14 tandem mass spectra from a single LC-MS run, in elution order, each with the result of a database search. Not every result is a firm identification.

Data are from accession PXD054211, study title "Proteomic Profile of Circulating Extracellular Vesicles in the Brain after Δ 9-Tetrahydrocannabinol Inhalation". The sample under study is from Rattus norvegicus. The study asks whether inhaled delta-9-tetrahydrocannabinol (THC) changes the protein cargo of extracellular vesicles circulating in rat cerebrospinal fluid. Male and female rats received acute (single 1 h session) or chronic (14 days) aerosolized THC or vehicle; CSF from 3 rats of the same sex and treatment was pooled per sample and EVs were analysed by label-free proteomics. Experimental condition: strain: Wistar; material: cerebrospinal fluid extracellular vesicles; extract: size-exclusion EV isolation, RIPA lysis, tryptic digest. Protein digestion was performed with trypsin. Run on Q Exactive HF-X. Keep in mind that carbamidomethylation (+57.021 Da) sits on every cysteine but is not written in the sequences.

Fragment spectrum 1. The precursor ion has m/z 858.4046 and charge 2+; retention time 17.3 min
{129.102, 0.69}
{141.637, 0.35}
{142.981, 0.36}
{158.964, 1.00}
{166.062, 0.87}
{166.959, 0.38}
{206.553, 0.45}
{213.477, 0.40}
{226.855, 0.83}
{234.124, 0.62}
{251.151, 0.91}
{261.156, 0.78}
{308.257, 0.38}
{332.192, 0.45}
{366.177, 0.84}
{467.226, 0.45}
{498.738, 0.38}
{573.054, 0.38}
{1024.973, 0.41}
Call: IHDTTGKDCQDIANK
How sure: 90%
Ions assigned: 251.151 b2, 366.177 b3, 261.156 y2, 129.102 y1-H2O, 467.226 b4, 332.192 y3

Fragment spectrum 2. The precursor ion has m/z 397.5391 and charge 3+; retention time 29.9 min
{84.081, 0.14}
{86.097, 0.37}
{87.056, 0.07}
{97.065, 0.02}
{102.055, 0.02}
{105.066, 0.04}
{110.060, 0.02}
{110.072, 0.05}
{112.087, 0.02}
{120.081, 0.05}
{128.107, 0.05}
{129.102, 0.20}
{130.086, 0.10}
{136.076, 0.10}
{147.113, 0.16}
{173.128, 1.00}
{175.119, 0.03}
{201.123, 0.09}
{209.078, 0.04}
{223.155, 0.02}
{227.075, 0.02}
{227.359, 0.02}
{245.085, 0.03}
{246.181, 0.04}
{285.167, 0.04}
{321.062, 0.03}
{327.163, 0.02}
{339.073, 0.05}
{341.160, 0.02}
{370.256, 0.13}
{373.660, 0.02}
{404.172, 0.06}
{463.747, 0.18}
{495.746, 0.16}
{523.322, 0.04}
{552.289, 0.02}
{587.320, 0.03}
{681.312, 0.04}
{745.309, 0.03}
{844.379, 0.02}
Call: SLSCRPPM[Oxidation]VK
How sure: 98%
Ions assigned: 173.128 a2, 86.097 imm L/I, 129.102 y1-H2O, 463.747 y8-CH4SO(2+), 147.113 y1, 495.746 y8(2+), 84.081 imm K-NH3, 130.086 y1-NH3, 201.123 b2, 404.172 internal-SCR, 246.181 y2, 523.322 y5-CH4SO, 587.320 y5, 552.289 y9(2+), 112.087 imm R-NH3

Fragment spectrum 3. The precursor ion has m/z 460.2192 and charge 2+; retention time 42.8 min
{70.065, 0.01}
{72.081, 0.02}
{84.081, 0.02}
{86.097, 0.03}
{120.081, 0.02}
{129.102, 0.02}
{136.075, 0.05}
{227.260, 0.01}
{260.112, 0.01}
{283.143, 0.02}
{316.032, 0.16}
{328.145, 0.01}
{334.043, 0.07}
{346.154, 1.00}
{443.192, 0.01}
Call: unknown

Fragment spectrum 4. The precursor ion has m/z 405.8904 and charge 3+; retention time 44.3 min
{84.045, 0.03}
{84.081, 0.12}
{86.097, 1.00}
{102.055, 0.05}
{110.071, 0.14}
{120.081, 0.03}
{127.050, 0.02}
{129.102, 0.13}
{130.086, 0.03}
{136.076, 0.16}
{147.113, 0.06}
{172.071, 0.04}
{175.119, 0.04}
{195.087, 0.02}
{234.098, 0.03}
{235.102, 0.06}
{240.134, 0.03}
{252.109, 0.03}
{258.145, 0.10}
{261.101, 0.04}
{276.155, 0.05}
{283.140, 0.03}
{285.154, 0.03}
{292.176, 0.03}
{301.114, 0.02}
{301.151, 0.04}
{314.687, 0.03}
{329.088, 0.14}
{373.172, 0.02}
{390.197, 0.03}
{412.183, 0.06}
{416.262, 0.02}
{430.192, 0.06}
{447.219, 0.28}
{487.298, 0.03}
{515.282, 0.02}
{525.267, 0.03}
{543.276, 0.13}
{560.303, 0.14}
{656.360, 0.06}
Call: GDKELLIGNEK
How sure: 99%
Ions assigned: 86.097 imm L/I, 447.219 y4, 560.303 y5, 543.276 b5, 129.102 y1-H2O, 84.081 imm K-NH3, 258.145 y2-H2O, 430.192 b4, 147.113 y1, 412.183 b4-H2O, 656.360 b6, 276.155 y2, 102.055 imm E, 172.071 internal-GN, 301.151 b3, 283.140 b3-H2O, 84.045 imm E-H2O, 285.154 internal-IGN, 390.197 y3, 130.086 y1-NH3, 525.267 b5-H2O, 301.114 internal-GNE, 373.172 y3-NH3, 515.282 a5

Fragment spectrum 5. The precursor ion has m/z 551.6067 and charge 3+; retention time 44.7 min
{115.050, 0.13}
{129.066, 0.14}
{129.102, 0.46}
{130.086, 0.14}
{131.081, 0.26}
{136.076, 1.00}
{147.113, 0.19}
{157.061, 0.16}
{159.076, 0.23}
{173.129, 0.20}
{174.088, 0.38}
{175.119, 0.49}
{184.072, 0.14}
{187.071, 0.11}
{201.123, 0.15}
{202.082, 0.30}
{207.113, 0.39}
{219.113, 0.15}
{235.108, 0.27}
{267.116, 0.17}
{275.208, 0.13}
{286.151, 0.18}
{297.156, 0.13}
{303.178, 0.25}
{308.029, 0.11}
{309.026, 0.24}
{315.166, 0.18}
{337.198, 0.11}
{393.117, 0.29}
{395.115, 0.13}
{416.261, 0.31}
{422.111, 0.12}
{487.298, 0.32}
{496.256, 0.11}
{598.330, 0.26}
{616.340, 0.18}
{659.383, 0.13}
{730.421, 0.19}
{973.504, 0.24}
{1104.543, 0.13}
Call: NSIAYMDQANGNVKK
How sure: 99%
Ions assigned: 136.076 imm Y, 129.102 y1-H2O, 174.088 a2, 202.082 b2, 973.504 y9, 147.113 y1, 730.421 y7, 315.166 b3, 130.086 y1-NH3, 184.072 b2-H2O, 275.208 y2, 297.156 b3-H2O, 659.383 y6, 1104.543 y10

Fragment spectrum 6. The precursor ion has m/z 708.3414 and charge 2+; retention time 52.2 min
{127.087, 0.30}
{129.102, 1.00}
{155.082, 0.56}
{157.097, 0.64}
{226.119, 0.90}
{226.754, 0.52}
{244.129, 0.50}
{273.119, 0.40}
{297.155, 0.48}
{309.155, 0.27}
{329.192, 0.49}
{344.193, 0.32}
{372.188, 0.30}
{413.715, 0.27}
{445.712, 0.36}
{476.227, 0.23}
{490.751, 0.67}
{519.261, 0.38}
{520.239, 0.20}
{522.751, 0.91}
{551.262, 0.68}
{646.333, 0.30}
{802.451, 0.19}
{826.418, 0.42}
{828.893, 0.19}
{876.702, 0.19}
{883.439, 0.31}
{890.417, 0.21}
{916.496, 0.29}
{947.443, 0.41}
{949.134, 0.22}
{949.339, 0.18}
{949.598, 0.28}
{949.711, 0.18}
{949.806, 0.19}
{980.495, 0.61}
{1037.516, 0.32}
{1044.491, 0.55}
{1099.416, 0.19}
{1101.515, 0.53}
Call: GVSAGPGPM[Oxidation]GLM[Oxidation]GPR
How sure: 99%
Ions assigned: 129.102 a2, 522.751 y10(2+), 226.119 b3-H2O, 551.262 y11(2+), 490.751 y10-CH4SO(2+), 157.097 b2, 980.495 y10-CH4SO, 155.082 internal-GP, 1044.491 y10, 1101.515 y11, 244.129 b3, 329.192 y3, 297.155 b4-H2O, 826.418 y8-CH4SO, 947.443 y9, 519.261 y11-CH4SO(2+), 445.712 y8(2+), 1037.516 y11-CH4SO, 344.193 a5, 883.439 y9-CH4SO, 646.333 y6, 127.087 internal-GP-CO, 372.188 b5, 309.155 internal-GPGP, 413.715 y8-CH4SO(2+), 476.227 y4, 890.417 y8

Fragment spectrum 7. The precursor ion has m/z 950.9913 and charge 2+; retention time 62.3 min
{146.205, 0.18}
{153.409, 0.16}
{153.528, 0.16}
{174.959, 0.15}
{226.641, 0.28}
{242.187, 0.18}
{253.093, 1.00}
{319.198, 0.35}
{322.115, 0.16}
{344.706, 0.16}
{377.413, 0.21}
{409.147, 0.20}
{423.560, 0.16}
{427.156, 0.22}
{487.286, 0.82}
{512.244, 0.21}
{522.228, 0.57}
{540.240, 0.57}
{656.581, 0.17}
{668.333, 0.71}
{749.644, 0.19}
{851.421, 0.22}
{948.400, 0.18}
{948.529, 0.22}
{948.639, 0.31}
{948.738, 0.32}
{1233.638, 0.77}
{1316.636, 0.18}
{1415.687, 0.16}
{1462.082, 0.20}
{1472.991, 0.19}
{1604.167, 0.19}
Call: HDSSLKPVSVSYNPATAK
How sure: 90%
Ions assigned: 253.093 b2, 487.286 y5, 1233.638 y12, 668.333 b6, 522.228 b5-H2O, 540.240 b5, 319.198 y3, 851.421 y8, 427.156 b4, 512.244 a5, 409.147 b4-H2O, 242.187 internal-LK, 322.115 b3-H2O

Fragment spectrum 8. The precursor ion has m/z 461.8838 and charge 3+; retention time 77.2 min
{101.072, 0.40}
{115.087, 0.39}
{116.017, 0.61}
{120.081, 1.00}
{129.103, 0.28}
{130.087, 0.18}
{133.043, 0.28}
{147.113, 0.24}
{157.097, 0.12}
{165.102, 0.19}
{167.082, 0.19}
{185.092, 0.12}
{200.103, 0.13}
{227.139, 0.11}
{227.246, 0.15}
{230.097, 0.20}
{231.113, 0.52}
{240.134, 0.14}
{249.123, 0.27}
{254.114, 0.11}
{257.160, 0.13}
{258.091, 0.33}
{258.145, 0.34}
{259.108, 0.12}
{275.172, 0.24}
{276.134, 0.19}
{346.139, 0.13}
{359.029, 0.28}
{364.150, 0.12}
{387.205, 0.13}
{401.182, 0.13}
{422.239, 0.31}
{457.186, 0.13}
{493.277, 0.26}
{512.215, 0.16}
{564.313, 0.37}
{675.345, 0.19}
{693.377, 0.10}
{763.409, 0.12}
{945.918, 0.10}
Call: EFSPCAQAAFQK
How sure: 99%
Ions assigned: 120.081 imm F, 101.072 imm Q, 564.313 y5, 258.145 y2-NH3, 258.091 internal-PC, 422.239 y3, 129.103 y1-H2O, 133.043 imm C(cam), 249.123 a2, 493.277 y4, 275.172 y2, 147.113 y1, 230.097 internal-PC-CO, 167.082 internal-SP-H2O, 276.134 internal-FQ, 675.345 y6-NH3, 130.087 y1-NH3, 257.160 y2-H2O, 200.103 internal-AQ, 346.139 b3-H2O, 457.186 internal-PCAQ, 259.108 b2-H2O, 157.097 internal-SP-CO, 364.150 b3, 185.092 internal-SP, 763.409 y7

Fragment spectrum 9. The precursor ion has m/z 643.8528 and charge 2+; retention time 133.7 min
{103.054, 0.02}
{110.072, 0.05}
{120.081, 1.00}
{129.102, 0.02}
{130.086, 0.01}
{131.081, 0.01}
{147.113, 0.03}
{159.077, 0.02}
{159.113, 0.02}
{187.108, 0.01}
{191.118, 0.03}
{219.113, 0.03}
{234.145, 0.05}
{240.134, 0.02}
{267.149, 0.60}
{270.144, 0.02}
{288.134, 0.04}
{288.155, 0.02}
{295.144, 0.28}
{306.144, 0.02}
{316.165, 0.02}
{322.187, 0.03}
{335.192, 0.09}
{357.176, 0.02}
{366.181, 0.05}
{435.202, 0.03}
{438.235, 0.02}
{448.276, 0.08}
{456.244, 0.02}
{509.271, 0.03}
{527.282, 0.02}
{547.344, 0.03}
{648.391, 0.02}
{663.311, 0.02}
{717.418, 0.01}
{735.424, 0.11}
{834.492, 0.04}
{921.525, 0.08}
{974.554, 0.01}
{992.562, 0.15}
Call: FFASVSTVLTSK
How sure: 99%
Ions assigned: 120.081 imm F, 267.149 a2, 295.144 b2, 992.562 y10, 735.424 y7, 335.192 y3, 448.276 y4, 921.525 y9, 366.181 b3, 234.145 y2, 288.134 internal-FAS-H2O, 834.492 y8, 191.118 internal-FA-CO, 547.344 y5, 147.113 y1, 435.202 b4-H2O, 219.113 internal-FA, 270.144 internal-VST-H2O, 129.102 y1-H2O, 648.391 y6, 288.155 internal-VST, 159.077 internal-AS, 306.144 internal-FAS, 159.113 internal-SV-CO, 131.081 internal-AS-CO, 187.108 internal-SV, 717.418 y7-H2O, 130.086 y1-NH3, 974.554 y10-H2O

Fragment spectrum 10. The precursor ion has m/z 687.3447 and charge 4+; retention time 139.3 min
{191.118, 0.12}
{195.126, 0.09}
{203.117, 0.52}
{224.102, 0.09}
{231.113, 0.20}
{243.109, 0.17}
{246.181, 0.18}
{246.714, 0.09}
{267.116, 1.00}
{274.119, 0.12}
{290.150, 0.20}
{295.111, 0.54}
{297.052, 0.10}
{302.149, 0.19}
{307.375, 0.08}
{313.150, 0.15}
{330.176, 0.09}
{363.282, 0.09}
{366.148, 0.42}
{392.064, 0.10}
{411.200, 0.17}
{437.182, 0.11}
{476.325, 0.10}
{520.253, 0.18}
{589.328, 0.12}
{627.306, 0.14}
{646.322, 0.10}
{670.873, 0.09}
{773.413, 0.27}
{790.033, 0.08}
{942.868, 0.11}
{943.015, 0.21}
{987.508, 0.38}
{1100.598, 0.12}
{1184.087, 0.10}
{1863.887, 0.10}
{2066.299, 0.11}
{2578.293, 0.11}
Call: M[Oxidation]FAAFPTTKTYFSHIDVSPGSAQVK
How sure: 90%
Ions assigned: 267.116 a2, 295.111 b2, 366.148 b3, 987.508 y10, 773.413 y8, 231.113 b2-CH4SO, 290.150 internal-FAA, 302.149 b3-CH4SO, 246.181 y2, 520.253 b5-CH4SO, 313.150 internal-PGSA, 589.328 y6, 1100.598 y11, 437.182 b4

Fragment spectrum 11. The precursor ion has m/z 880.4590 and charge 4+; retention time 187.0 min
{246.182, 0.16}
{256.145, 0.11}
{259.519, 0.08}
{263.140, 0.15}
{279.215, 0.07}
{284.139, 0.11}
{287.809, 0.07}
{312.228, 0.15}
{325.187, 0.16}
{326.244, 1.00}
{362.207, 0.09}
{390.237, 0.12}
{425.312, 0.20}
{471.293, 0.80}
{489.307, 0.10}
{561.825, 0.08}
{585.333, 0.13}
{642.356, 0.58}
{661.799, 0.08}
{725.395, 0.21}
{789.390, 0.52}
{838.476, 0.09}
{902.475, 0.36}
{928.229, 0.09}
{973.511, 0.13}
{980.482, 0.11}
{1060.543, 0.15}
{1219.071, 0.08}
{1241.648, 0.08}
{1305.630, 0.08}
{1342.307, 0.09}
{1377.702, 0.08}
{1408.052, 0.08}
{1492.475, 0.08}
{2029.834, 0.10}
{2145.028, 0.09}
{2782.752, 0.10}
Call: LLVVYPWTQRYFSKFGDLSSASAIM[Oxidation]GNPQVK
How sure: 90%
Ions assigned: 326.244 b3, 471.293 y4, 642.356 y6, 789.390 y7, 902.475 y8, 725.395 y7-CH4SO, 425.312 b4, 325.187 internal-PQV, 246.182 y2, 1060.543 y10, 312.228 internal-LVV, 263.140 internal-VY, 973.511 y9, 585.333 y5, 256.145 internal-PW-CO, 284.139 internal-PW, 362.207 internal-VVY, 838.476 y8-CH4SO, 1241.648 y13-CH4SO

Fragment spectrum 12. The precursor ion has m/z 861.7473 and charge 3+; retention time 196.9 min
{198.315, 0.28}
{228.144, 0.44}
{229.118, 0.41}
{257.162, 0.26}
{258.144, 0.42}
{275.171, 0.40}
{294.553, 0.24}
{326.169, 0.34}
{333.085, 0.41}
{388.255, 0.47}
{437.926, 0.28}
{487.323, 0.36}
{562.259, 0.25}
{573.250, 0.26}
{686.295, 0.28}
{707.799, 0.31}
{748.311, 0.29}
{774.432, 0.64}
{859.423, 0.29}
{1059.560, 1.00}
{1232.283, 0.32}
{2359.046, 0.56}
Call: ASDSPIDLFCGDFVGDISEAVIQK
How sure: 90%
Ions assigned: 1059.560 y10, 774.432 y7, 388.255 y3, 258.144 y2-NH3, 333.085 internal-CGD, 229.118 internal-ID, 275.171 y2, 487.323 y4, 326.169 internal-PID, 686.295 b7, 257.162 y2-H2O

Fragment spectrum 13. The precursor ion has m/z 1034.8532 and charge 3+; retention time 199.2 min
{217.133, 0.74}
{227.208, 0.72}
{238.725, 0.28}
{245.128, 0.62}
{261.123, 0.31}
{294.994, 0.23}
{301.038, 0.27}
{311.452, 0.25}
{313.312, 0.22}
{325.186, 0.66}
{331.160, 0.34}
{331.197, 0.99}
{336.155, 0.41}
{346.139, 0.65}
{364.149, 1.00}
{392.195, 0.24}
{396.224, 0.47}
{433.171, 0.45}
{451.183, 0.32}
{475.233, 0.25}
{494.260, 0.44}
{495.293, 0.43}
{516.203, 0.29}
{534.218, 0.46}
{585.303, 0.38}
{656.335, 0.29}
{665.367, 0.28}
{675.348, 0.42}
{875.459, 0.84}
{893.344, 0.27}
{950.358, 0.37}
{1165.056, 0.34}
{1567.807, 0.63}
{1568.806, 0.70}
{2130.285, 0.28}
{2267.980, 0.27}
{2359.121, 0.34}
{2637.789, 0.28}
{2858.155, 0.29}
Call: [Acetyl]-SSFSTQTPYPNLAVPFFTSIPNGLYPSK
How sure: 60%
Ions assigned: 364.149 b3, 331.197 y3, 875.459 y8, 1568.806 y14 isotope, 325.186 internal-PNL, 346.139 b3-H2O, 1567.807 y14, 396.224 internal-PNLA, 534.218 b5-H2O, 433.171 b4-H2O, 494.260 y4, 495.293 internal-PNLAV, 336.155 a3, 585.303 internal-PYPNL, 331.160 internal-TQT, 451.183 b4, 656.335 internal-PYPNLA, 392.195 internal-PFF

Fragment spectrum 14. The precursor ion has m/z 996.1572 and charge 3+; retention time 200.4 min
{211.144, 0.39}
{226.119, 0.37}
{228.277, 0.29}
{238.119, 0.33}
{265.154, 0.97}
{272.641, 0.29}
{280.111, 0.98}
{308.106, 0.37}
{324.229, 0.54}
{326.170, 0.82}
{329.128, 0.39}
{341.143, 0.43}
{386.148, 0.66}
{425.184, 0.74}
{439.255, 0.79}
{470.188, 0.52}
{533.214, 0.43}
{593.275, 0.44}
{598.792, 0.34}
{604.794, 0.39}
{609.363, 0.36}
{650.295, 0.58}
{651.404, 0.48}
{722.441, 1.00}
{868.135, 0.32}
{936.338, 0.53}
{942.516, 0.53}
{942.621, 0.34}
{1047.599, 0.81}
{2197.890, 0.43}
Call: LPIIDVAPLDIGAPDQEFGM[Oxidation]DIGPACFV
How sure: 90%
Ions assigned: 722.441 b7, 265.154 y2, 326.170 internal-PLD, 1047.599 b10, 439.255 internal-PIID, 425.184 y3, 386.148 internal-GPAC, 650.295 y6, 324.229 b3, 470.188 internal-PDQE, 651.404 b6, 593.275 y5, 341.143 internal-PDQ, 329.128 internal-PAC, 211.144 b2, 226.119 internal-GAP, 609.363 internal-PIIDVA